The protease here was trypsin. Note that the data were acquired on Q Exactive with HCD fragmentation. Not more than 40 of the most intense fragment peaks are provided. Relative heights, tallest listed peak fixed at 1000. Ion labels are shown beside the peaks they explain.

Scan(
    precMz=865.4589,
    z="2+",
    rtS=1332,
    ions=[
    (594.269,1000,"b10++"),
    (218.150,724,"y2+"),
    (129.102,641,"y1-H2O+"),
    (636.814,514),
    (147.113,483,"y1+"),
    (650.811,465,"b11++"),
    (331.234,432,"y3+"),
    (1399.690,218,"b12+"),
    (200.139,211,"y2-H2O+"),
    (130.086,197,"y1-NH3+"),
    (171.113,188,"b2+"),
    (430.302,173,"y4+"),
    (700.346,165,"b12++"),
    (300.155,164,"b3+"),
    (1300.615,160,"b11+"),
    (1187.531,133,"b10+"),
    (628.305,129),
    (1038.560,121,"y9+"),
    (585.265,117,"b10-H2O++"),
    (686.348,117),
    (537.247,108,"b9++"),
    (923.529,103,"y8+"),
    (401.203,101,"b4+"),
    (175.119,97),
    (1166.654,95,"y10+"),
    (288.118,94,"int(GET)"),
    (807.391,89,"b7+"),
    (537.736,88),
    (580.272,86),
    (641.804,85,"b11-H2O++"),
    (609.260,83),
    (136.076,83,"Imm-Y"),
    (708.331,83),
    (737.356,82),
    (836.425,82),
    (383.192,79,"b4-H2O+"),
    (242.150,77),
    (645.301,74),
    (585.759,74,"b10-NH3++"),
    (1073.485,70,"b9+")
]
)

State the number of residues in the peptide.
15 residues in total.

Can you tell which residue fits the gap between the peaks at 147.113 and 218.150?
Measured gap 71.037 versus residue mass 71.037: a match to alanine (A).

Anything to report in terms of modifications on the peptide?
No modifications to list.

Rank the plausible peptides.
LGETYKDHENIVIAK
Confidence in the match: 99%
Other candidates: n/a

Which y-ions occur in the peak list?
y1, y2, y3, y4, y8, y9 and y10.